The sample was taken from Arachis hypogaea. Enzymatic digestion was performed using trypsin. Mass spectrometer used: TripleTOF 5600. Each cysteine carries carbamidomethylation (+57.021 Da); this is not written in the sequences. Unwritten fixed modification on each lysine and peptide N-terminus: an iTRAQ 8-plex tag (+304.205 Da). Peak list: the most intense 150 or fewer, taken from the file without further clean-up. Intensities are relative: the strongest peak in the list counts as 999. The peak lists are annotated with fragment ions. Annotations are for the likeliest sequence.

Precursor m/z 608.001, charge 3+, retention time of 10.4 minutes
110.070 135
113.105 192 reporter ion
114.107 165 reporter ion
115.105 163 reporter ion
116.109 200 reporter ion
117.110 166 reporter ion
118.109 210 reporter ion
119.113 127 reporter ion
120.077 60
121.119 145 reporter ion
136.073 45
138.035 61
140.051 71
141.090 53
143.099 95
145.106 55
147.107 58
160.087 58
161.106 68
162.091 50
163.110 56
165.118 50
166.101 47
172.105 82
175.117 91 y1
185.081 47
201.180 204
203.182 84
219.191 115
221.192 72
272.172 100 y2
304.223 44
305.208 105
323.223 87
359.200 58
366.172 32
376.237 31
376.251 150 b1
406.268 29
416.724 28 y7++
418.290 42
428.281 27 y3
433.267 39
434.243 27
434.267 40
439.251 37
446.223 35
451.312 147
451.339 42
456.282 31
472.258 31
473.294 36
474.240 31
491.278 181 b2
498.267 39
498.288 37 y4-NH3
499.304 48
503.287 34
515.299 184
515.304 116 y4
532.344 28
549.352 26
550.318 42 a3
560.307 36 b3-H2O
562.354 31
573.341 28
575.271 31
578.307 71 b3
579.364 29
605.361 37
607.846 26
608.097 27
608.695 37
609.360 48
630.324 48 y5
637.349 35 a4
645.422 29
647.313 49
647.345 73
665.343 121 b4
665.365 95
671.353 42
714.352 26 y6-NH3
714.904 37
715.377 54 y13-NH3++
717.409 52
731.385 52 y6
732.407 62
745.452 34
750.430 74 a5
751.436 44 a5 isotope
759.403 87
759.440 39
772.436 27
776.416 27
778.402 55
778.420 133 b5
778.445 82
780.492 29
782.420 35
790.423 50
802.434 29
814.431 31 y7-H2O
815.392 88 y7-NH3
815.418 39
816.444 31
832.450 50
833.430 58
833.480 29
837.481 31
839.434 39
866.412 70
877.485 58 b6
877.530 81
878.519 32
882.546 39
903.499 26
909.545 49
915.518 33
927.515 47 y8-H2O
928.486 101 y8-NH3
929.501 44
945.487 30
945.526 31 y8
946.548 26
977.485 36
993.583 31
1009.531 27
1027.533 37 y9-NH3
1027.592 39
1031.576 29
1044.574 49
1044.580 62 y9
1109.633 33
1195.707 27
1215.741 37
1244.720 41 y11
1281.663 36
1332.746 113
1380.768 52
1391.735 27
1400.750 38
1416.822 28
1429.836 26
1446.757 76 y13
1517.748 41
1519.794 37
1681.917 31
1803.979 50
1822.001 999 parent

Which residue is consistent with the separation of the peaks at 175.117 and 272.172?
The step is 97.055; proline (P) has residue mass 97.053 and matches it.

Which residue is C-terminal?
R (arginine).

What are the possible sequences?
AN[+0.9840]SSLVLTTDSRPR
ID confidence: 0.99

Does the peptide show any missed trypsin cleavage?
Zero missed sites.

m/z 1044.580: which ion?
The peak at m/z 1044.580 is assigned to y9, which represents the last 9 residues (VLTTDSRPR), charge 1+.

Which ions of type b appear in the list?
b1, b2, b3, b4, b5 and b6.

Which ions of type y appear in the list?
y1, y2, y3, y4, y5, y6, y7, y8, y9, y11 and y13.